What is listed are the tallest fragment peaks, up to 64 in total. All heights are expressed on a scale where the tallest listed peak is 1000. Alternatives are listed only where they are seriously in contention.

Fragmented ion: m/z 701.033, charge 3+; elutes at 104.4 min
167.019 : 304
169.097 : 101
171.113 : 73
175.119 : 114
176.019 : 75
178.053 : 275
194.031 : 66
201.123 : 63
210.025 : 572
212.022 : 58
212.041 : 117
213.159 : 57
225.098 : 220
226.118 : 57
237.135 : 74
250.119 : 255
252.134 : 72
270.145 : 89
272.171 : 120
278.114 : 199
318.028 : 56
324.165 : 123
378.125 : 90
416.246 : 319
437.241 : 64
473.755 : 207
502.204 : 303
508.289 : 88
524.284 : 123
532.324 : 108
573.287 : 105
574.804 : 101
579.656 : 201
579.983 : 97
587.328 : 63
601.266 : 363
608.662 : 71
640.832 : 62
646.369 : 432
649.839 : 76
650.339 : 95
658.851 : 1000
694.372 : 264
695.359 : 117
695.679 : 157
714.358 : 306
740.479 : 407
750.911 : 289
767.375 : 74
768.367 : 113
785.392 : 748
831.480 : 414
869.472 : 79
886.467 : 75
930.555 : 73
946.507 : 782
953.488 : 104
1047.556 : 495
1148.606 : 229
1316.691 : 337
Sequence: NYSHVLAPATTN[Deamidated]GKNFLPR 0.99
Share of listed intensity explained: 75%
Bonds covered: 14 of 18
Observed mass: 2100.077 Da
Stretches of unproven order: N1-Y2, P8-A9, G13-K14, F16-L17
Fragment ions:
y(1) 175.119
y(2) 272.171
y(4) 532.324
y(5) 646.369
y(7) 831.480
y(7)^2 416.246
y(8) 946.507
y(8)^2 473.755
y(9) 1047.556
y(9)^2 524.284
y(10) 1148.606
y(10)^2 574.804
y(12) 1316.691
y(12)^2 658.851
y(13)^2 694.372
y(14)^2 750.911
y(16)^3 579.656
y(17)^3 608.662
b(2) 278.114
b(4) 502.204
b(5) 601.266
b(6) 714.358
b(7) 785.392
b(9) 953.488
y(12)-H2O^2 649.839
y(12)-NH3^2 650.339
b(7)-H2O 767.375
b(7)-NH3 768.367
a(2) 250.119
prec-NH3^3 695.359
internal AP 169.097
internal VL 213.159
internal SH 225.098
internal HV 237.135
internal PAT-H2O 252.134
internal PAT 270.145
internal SHV 324.165

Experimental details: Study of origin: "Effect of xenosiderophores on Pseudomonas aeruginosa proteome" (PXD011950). Taxonomy: Pseudomonas aeruginosa PAO1. The sample was digested using trypsin. Instrument | Q Exactive.